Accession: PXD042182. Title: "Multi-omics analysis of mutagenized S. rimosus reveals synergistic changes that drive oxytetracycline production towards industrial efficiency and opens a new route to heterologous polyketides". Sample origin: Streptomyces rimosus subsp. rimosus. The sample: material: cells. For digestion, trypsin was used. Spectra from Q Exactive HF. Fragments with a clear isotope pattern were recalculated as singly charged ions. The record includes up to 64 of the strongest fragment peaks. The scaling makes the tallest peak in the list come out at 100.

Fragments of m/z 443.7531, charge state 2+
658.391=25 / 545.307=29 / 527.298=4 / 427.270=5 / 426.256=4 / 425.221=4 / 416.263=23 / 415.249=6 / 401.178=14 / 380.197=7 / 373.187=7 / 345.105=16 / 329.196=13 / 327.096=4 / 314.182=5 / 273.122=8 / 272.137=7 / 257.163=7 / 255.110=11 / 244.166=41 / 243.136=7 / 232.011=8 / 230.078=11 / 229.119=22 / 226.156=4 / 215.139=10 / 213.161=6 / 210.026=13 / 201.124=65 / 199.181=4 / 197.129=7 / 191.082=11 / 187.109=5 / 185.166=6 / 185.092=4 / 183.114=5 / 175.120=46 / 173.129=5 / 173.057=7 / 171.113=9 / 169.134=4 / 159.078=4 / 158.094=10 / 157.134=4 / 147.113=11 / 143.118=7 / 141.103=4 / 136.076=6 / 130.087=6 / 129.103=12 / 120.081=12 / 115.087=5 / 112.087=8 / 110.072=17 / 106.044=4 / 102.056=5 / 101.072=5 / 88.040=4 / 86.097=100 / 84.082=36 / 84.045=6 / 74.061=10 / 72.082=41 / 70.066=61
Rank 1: DLLEAAVR (95%)
Modified residues: none | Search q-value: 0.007 | Source protein: Linear gramicidin synthase subunit B (lgrB1, A0ABY3YSQ8) | Measured neutral mass: 885.492 Da
Peaks accounted for: Imm-V 72.082; Imm-E-H2O 84.045; Imm-L/I 86.097; a(1) 88.040; Imm-E 102.056; Imm-R-NH3 112.087; AV-CO internal 143.118; y(1)-NH3 158.094; AV internal 171.113; y(1) 175.120; a(2) 201.124; LE-CO internal 215.139; b(2) 229.119; LE internal 243.136; y(2)-NH3 257.163; y(4) 416.263; y(5)-H2O 527.298; y(5) 545.307; y(6) 658.391